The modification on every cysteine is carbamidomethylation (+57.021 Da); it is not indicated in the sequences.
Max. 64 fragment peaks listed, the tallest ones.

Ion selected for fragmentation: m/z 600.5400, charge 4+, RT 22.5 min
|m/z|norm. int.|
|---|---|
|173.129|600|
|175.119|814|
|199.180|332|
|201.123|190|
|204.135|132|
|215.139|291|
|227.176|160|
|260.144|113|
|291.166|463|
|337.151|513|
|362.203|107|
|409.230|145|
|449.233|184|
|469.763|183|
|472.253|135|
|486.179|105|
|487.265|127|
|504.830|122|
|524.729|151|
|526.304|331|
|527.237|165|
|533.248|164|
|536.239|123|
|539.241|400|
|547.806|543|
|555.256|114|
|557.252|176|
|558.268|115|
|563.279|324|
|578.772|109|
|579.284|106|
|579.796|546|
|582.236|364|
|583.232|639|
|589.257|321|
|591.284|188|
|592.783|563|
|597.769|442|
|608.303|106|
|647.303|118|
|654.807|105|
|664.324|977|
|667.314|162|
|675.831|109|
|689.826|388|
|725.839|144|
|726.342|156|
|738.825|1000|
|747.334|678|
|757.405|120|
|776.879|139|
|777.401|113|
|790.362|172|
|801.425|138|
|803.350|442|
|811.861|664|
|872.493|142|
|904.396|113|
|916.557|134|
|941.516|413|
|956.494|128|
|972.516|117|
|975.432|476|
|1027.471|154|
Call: [Carbamyl]-RHAEQERDELADEITNSASGK [90%]
Calculated mass: 2398.1109 Da
Error: +8.3 ppm
Cleavages seen: 11 of 20
Protein: Myosin-10 (MYH10, P35580)
Protein positions: 1704-1724
Protein's organism: Homo sapiens
Precursor neutral mass: 2398.131 Da
Residues the ladder does not order: R1-D8, L10-A11, G20-K21
Identified fragments:
ion	m/z
y2	204.135
y3	291.166
y4	362.203
y5	449.233
b8-NH3++	524.729
b8++	533.248
y6	563.279
b9-NH3++	589.257
b9++	597.769
b5-H2O	647.303
y7	664.324
b11++	689.826
b12-NH3++	738.825
b12++	747.334
y8	777.401
b13-NH3++	803.350
b13++	811.861

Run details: The biological source of the sample is Homo sapiens. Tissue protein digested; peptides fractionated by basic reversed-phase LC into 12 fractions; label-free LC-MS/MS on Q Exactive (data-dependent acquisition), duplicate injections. Sample conditions: material: lung tissue; clinical group: adjacent non-tumor lung; method: label-free LC-MS/MS, Q Exactive, basic reversed-phase fractionation; fraction: bRPLC fraction 12. Digested with trypsin. Fragmented using HCD.